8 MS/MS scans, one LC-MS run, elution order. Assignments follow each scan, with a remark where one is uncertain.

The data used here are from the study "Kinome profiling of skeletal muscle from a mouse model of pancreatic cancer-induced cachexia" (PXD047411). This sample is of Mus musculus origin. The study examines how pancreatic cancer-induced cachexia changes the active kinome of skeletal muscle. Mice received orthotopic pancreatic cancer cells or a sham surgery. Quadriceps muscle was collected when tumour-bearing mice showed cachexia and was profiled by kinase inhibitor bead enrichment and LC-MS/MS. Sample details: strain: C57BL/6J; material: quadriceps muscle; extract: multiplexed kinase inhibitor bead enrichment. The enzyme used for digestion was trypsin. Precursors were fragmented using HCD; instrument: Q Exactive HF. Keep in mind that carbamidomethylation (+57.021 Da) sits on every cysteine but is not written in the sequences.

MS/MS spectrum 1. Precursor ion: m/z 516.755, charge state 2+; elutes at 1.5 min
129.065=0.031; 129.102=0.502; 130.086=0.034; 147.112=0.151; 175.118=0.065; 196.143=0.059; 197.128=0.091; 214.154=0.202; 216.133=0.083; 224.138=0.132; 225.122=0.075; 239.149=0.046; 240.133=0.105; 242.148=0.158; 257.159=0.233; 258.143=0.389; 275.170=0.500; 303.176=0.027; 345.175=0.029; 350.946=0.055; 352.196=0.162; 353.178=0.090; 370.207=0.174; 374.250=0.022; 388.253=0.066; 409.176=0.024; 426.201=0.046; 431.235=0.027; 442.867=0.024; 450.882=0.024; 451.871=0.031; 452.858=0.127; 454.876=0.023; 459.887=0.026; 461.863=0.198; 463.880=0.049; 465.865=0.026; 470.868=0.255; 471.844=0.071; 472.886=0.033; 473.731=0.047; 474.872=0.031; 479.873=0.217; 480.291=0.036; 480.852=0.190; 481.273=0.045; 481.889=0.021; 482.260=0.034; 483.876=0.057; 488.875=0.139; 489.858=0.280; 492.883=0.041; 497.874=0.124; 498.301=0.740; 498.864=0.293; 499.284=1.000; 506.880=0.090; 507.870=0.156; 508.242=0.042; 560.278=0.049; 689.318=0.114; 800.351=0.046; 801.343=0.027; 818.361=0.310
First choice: REEEDAKR, 40% or something else, 60%
Annotated peaks: y1 175.118, precursor-NH3^2 508.242, y3 374.250
Probable co-eluting peptide: SKEEEQQR, 2+, precursor 517.25. Ions: b2 216.133, y2 303.176, b3 345.175, y3 431.235, y4 560.278, y5 689.318, y6 818.361

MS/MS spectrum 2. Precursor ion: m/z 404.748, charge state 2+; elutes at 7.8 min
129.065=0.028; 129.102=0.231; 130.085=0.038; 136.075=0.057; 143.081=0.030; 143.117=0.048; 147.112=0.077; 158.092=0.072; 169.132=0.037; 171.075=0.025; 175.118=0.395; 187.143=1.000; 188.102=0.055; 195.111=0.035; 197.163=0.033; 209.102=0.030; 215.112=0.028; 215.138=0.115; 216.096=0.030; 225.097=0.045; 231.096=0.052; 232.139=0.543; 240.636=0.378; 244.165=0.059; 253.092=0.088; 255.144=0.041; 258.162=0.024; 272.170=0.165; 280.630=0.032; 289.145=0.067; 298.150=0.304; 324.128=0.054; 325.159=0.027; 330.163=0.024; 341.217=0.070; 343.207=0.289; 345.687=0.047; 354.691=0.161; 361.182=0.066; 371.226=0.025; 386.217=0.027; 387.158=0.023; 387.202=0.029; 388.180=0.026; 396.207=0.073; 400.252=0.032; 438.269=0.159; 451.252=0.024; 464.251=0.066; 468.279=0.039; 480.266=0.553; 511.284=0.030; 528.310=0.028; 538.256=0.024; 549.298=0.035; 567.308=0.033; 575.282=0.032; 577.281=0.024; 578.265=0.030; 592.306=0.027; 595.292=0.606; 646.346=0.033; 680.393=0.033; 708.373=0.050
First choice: KIEPPPK, 90%
Modified residues: none; Bonds covered: 6 of 6
Annotated peaks: y1-H2O 129.102, y4 438.269, y1 147.112, y3 341.217, y2 244.165, b4 468.279, y1-NH3 130.085, y5-H2O 549.298, y6 680.393, y5 567.308, b3 371.226, b4-NH3 451.252

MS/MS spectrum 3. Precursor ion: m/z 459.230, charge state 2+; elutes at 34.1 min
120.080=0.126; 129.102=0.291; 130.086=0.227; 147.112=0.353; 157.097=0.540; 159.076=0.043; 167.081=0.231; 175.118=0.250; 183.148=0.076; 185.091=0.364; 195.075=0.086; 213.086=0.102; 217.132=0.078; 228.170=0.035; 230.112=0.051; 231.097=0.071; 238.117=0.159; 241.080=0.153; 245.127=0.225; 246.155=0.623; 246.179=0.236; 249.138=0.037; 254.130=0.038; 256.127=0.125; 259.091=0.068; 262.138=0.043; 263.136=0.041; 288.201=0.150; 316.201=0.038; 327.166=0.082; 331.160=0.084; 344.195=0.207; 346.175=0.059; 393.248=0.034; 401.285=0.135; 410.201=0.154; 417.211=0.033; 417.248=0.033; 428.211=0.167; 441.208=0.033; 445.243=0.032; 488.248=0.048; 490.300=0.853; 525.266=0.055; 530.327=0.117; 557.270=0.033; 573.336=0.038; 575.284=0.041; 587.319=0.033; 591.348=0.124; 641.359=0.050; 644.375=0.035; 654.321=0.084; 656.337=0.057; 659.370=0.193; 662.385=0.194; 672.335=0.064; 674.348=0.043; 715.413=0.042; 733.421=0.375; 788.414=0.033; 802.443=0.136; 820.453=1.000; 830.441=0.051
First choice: EEEELLR, 90%
Modified residues: none; Bonds covered: 6 of 6
Annotated peaks: y1 175.118, y5 659.370, b2-H2O 241.080, y2 288.201, y3 401.285, y4 530.327, a2 231.097, b2 259.091, y5-H2O 641.359, y6 788.414

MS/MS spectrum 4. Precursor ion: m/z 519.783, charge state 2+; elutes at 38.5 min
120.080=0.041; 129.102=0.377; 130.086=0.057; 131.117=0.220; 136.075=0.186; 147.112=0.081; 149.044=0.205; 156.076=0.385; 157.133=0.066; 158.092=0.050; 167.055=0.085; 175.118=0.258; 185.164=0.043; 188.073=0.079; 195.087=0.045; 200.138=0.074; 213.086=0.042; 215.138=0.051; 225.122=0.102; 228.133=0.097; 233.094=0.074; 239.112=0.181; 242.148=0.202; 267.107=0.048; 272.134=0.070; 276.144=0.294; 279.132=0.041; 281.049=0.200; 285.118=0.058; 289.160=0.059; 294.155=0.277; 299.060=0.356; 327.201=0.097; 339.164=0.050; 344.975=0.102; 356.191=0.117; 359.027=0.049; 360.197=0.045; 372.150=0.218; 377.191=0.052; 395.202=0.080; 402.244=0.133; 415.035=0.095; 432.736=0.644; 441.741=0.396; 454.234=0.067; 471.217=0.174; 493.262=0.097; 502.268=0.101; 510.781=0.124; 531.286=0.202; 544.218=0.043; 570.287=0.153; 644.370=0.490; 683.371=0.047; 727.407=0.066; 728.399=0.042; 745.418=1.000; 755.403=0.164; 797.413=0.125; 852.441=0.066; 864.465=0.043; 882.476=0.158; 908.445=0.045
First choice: ISHGEINIR, 40% or LSHGEINIR, 40% or something else, 20%
Annotated peaks (best match): y5 644.370, y1 175.118, y3 402.244, precursor-H2O^2 510.781, b4 395.202, b4-H2O 377.191, y1-NH3 158.092

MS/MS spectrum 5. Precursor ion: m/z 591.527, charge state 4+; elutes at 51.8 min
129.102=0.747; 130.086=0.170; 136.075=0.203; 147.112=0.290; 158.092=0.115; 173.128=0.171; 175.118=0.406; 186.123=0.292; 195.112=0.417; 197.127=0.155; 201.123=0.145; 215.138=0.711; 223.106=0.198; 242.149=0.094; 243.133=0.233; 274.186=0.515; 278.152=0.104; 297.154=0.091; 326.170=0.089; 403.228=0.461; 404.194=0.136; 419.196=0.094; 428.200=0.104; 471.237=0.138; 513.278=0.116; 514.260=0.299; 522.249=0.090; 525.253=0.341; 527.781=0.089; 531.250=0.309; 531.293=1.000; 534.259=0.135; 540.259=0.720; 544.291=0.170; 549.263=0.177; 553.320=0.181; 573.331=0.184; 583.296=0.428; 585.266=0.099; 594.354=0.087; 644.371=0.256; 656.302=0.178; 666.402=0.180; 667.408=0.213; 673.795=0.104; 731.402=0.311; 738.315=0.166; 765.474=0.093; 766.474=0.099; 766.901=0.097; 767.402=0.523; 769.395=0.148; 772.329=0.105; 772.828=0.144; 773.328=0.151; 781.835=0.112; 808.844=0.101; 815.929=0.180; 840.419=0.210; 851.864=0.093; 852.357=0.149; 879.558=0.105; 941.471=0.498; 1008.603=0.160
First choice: GKEEMLNQHDYESASLQEVR, 90%
Modified residues: none; Bonds covered: 6 of 19
Annotated peaks: y2 274.186, y3 403.228, y1 175.118, y6 731.402, y4-NH3 514.260, b2 186.123, y5 644.371, imm(Y) 136.075, b13-H2O^2+2i 773.328, b13-H2O^2+i 772.828, y4-H2O 513.278, y1-NH3 158.092, b13-H2O^2 772.329, b3-H2O 297.154

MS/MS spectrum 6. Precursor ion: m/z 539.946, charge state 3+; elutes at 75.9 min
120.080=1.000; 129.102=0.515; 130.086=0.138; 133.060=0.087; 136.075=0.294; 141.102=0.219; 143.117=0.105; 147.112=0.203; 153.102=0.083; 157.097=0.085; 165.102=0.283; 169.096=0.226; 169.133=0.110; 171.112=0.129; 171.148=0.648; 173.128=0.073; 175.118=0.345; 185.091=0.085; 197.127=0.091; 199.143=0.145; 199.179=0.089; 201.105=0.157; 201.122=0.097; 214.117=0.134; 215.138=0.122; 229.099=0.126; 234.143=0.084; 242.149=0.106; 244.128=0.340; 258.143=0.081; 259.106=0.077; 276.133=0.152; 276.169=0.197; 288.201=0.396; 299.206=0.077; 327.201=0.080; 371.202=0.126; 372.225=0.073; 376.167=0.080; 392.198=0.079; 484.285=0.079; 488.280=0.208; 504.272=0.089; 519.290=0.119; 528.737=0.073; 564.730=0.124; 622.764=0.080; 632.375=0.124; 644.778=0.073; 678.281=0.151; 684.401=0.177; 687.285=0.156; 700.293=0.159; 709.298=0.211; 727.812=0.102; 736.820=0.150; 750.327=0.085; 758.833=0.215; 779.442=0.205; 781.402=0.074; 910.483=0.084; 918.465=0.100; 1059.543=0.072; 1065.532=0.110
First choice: FQSPVDM[Oxidation]LSILHSK, 99%
Modified residues: oxidation on M7; Bonds covered: 7 of 13
Annotated peaks: imm(F) 120.080, y1-H2O 129.102, y1 147.112, y6 684.401, b2 276.133, y1-NH3 130.086, y3 371.202, y2 234.143, y4 484.285, b2-NH3 259.106, y9 1059.543

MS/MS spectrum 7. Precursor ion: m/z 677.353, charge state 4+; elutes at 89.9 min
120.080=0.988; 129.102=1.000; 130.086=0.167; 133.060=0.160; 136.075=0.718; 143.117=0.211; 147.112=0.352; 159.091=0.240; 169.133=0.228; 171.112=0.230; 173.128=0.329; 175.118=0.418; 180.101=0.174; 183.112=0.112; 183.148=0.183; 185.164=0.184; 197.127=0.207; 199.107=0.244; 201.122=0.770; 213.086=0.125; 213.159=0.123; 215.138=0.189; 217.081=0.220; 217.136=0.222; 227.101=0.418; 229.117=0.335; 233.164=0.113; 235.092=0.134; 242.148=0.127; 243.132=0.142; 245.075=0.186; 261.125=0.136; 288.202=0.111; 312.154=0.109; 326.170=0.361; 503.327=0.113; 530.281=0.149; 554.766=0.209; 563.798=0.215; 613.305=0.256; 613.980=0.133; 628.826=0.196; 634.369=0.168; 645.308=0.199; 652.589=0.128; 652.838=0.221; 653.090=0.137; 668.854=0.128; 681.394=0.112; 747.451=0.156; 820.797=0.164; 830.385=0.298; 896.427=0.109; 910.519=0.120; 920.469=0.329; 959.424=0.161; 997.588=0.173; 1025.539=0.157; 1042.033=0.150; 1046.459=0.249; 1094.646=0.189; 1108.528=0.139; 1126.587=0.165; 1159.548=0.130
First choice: VPEVTVLEPLKDVQLSEGQDAHFR, 90%
Modified residues: none; Bonds covered: 11 of 23
Annotated peaks: imm(F) 120.080, y1 175.118, b3 326.170, y16^2 920.469, y7 830.385, y9 1046.459, a2 169.133, y23^4+i 652.838, b2 197.127, y5 645.308, y8 959.424, y4 530.281, y23^4+2i 653.090, y16^3 613.980, y10 1159.548, y23^4 652.589, internal PLKDVQ 681.394

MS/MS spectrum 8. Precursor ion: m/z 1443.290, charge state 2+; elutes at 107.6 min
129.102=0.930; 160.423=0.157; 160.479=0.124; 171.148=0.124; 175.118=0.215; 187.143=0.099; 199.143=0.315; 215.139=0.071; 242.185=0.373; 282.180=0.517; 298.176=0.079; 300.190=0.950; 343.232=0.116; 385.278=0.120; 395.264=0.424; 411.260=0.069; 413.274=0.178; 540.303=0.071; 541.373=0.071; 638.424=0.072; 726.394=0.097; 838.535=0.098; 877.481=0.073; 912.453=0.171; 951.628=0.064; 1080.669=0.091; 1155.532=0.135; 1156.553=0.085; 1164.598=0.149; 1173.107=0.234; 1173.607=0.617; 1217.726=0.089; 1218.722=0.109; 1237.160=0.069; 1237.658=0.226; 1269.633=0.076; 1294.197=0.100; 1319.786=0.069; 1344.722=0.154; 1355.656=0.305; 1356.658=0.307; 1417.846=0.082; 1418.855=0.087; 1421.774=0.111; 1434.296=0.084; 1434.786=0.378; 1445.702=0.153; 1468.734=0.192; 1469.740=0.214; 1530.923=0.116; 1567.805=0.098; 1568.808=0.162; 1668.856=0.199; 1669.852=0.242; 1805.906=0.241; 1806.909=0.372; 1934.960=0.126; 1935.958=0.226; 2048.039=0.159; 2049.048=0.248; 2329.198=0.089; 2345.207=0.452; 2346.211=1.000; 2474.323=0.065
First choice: VVTLKPTVLEHTVISLNEGEQYLFR, 99%
Modified residues: none; Bonds covered: 16 of 24
Annotated peaks: y20+i 2346.211, b3 300.190, y20^2+i 1173.607, b3-H2O 282.180, y20 2345.207, b4-H2O 395.264, precursor-NH3^2 1434.786, internal LK 242.185, y15+i 1806.909, b2 199.143, y11+i 1356.658, y11 1355.656, y17+i 2049.048, y14+i 1669.852, y15 1805.906, y20^2 1173.107, y16+i 1935.958, y1 175.118, y12+i 1469.740, y14 1668.856, y12 1468.734, b4 413.274, y7 912.453, y13+i 1568.808, y17 2048.039, y20-NH3^2 1164.598, y9 1155.532, y16 1934.960, a2 171.148, a4 385.278, internal TLK 343.232, b14 1530.923, b11+i 1218.722, internal TL-CO 187.143, y13 1567.805, b8 838.535, y5 726.394, b10 1080.669, b11 1217.726, b13+i 1418.855, precursor-H2O^2 1434.296, b13 1417.846, internal PTV 298.176, b6 638.424, internal TL 215.139, internal PTVLE 540.303, b5 541.373, y21^2 1237.160, internal PTVL 411.260, b9 951.628